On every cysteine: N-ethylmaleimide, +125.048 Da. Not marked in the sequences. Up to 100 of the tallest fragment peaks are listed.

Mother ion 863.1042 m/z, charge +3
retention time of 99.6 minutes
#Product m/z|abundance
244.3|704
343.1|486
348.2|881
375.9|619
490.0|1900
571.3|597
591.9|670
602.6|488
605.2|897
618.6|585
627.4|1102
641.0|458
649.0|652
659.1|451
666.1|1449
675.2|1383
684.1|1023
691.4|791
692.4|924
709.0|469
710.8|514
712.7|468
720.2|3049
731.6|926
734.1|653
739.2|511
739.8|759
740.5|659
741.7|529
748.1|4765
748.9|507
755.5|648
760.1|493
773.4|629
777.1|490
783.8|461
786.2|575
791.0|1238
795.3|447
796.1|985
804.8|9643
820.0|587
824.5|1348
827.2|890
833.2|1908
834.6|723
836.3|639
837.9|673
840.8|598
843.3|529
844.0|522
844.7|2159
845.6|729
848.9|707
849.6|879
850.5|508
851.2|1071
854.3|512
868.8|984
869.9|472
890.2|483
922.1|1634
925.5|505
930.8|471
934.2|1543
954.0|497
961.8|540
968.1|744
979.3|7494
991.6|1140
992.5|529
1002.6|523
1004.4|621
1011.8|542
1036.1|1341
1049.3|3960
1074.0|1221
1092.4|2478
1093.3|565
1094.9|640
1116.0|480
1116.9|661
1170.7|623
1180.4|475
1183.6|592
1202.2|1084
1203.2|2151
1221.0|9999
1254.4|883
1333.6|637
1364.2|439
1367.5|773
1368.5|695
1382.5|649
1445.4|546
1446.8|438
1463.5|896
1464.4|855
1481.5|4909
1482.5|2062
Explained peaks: 490.0: y_4+ or y_9++, 605.2: y_5+, 684.1: b_14++, 720.2: y_6+, 748.1: b_15++, 795.3: y_15++, 804.8: b_16++, 824.5: b_17-H2O++, 843.3: b_9-H2O+, 851.2: y_7+, 868.8: b_18++, 922.1: y_8+, 934.2: b_19++, 979.3: y_9+, 1049.3: b_21++, 1092.4: y_10+, 1093.3: y_10+ isotope, 1183.6: b_12+, 1221.0: b_24++, 1254.4: b_13+, 1333.6: y_12+, 1367.5: b_14+, 1368.5: b_14+ isotope
What it could be:
- SLLAYQGAGHNAAIQIGAMDDPFVK - high
Error: +0.3 ppm
Residues whose order the peaks leave open: S1-H10, N11-A12, P22-V24

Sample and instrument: The proteins had been digested by trypsin. Data were collected with CID fragmentation on Orbitrap Fusion Lumos. The fragment scans are low resolution (about ±0.5 m/z).